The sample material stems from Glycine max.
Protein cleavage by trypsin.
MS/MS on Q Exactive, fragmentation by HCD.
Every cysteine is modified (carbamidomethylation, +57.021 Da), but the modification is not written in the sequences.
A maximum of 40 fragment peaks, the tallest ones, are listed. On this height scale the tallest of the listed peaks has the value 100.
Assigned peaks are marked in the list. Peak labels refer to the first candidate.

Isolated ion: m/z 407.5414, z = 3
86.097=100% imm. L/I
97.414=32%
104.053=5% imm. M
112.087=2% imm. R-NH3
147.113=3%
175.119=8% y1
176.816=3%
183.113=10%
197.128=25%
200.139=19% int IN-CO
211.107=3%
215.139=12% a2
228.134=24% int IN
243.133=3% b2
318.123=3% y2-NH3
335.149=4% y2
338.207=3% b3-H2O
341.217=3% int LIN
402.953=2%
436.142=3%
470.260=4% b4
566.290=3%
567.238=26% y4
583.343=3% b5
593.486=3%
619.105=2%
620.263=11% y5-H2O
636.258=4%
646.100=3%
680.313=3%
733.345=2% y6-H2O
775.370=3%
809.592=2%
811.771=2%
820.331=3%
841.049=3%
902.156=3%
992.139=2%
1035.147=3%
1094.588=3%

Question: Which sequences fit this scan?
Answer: ELINLATMCR
Probability: 99%

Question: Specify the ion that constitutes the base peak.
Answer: At m/z 86.097: imm. L/I, corresponding to the immonium ion of leucine or isoleucine.